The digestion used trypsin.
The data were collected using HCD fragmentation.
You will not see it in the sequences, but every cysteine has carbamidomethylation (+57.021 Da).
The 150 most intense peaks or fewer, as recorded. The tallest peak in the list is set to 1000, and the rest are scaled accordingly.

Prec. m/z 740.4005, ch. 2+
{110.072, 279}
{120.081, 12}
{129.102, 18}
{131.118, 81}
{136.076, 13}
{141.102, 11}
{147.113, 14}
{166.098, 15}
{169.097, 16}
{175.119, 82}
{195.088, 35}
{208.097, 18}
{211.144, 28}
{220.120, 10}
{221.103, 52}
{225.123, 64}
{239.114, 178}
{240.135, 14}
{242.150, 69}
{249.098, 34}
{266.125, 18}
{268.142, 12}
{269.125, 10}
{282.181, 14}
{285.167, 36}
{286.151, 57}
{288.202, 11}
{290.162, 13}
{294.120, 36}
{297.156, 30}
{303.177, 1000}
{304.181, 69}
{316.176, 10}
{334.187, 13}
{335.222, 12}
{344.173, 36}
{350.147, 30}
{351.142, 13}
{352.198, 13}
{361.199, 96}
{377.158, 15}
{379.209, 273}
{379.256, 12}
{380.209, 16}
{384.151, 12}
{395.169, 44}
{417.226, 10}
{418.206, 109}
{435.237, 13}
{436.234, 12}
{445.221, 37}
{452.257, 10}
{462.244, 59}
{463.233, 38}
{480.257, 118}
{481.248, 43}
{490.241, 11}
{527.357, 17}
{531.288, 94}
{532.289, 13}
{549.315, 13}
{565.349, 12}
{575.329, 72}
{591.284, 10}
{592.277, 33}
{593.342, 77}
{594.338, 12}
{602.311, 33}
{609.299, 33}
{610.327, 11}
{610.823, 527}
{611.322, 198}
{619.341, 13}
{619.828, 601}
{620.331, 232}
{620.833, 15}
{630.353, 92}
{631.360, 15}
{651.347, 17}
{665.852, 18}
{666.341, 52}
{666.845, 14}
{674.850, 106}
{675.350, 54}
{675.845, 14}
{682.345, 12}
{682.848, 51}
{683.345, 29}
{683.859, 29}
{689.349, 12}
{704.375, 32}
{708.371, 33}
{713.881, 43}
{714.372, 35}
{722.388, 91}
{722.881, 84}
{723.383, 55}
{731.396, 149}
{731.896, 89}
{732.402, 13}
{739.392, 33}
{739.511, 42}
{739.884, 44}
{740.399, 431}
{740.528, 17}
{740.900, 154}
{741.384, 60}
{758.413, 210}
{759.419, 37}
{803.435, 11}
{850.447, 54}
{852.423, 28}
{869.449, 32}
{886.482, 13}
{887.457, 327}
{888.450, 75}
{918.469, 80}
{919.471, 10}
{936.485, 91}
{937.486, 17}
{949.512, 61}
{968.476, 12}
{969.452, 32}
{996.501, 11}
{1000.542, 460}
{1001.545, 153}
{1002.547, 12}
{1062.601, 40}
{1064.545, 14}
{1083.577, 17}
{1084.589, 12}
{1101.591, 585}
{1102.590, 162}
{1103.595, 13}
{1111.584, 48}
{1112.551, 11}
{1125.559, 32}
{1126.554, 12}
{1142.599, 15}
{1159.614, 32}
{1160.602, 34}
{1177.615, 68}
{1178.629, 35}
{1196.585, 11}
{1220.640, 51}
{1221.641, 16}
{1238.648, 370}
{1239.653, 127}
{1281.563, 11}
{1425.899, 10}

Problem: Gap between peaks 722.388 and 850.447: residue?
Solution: A gap of 128.059 fits glutamine (Q), residue mass 128.059.

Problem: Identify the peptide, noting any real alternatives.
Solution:
* LQHTLQ(deam)QVLDQR, 0.99

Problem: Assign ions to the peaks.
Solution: 303.177 = y2, 619.828 = y10++, 1101.591 = y9, 610.823 = y10-H2O++, 1000.542 = y8, 740.399 = p++, 1238.648 = y10, 887.457 = y7, 110.072 = imm. H, 379.209 = b3, 620.331 = y10++ M+1, 758.413 = y6, 611.322 = y10-H2O++ M+1, 239.114 = internal HT, 1102.590 = y9 M+1, 740.900 = p++ M+1, 1001.545 = y8 M+1, 731.396 = p-H2O++, 1239.653 = y10 M+1, 480.257 = b4, 418.206 = y3, 674.850 = y11-H2O++, 361.199 = b3-H2O, 531.288 = y4, 630.353 = y5, 722.388 = b6, 731.896 = p-H2O++ M+1, 175.119 = y1, 593.342 = b5, 575.329 = b5-H2O, 304.181 = y2 M+1, 242.150 = b2, 1177.615 = b10, 225.123 = b2-NH3, 949.512 = b8, 462.244 = b4-H2O, 286.151 = y2-NH3, 675.350 = y11-H2O++ M+1, 850.447 = b7, 221.103 = internal HT-H2O, 1220.640 = y10-H2O, 1062.601 = b9, 463.233 = b4-NH3, 759.419 = y6 M+1, 285.167 = y2-H2O, 1160.602 = b10-NH3, 704.375 = b6-H2O, 869.449 = y7-H2O, 1159.614 = b10-H2O, 266.125 = internal QH, 1083.577 = y9-H2O, 1221.641 = y10-H2O M+1, 380.209 = b3 M+1, 631.360 = y5 M+1, 620.833 = y10++ M+2, 532.289 = y4 M+1, 352.198 = internal HTL, 334.187 = internal HTL-H2O, 732.402 = p-H2O++ M+2, 1103.595 = y9 M+2, 1084.589 = y9-H2O M+1, 1002.547 = y8 M+2, 565.349 = a5

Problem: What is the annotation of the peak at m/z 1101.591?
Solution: The ion at m/z 1101.591 is y9, corresponding to the last 9 residues (TLQQVLDQR), charge 1+.

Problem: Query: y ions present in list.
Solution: y1, y2, y3, y4, y5, y6, y7, y8, y9 and y10.

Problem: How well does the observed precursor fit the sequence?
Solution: m/z (calc) = 740.3993; error = +1.6 ppm.